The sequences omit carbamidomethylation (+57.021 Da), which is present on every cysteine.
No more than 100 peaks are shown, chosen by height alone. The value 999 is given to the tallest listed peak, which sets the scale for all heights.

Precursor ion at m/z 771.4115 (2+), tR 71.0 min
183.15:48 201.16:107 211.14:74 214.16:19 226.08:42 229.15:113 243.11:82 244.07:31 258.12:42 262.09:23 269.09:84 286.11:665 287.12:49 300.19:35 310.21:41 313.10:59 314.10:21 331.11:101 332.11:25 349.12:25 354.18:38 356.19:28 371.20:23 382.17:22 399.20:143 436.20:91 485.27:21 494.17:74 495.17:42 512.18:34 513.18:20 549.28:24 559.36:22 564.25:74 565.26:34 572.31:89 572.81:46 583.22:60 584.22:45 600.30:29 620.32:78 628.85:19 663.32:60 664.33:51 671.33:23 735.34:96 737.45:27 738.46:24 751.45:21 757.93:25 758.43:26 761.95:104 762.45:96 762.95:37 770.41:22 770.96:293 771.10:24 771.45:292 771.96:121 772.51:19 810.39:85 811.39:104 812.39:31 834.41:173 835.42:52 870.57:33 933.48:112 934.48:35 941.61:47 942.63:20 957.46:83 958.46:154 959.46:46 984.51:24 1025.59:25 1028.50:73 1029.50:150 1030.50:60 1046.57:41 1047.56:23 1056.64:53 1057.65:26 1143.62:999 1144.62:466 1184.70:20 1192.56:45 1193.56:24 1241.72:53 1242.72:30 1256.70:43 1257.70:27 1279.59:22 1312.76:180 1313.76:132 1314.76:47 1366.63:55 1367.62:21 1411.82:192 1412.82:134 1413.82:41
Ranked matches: {"(carb)-NQLPLVVDAICTR": "99%"}
Chemical formula: C65H112N20O21S | Monoisotopic mass: 1540.8032 Da | Mass error: +3.4 ppm | Intensity explained: 45% | Backbone bonds with an ion: 9 of 12 | Protein's organism: Homo sapiens | Order not fixed by the main ion series: N1-Q2, C11-R13
Peaks accounted for: 436.20 [y3]; 549.28 [y4]; 620.32 [y5]; 735.34 [y6]; 834.41 [y7]; 933.48 [y8]; 1046.57 [y9]; 1143.62 [y10]; 572.31 [y10^2]; 1256.70 [y11]; 628.85 [y11^2]; 286.11 [b2]; 399.20 [b3]; 269.09 [b2-NH3]; 382.17 [b3-NH3]; 258.12 [a2]; 371.20 [a3]; 183.15 [int LP-CO]; 211.14 [int LP]; 244.07 [int CT-H2O]; 262.09 [int CT]; 310.21 [int PLV]; 287.12 [b2 13C]; 572.81 [y10^2 13C]; 835.42 [y7 13C]; 934.48 [y8 13C]; 1047.56 [y9 13C]; 1144.62 [y10 13C]; 1257.70 [y11 13C]

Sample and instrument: Species: Homo sapiens. The sample: strain: BT-474; material: cultured breast cancer cells; extract: full proteome, hydrophilic strong anion exchange fractionation; fraction: 4. Protein digestion was performed with trypsin. Fragmentation by HCD.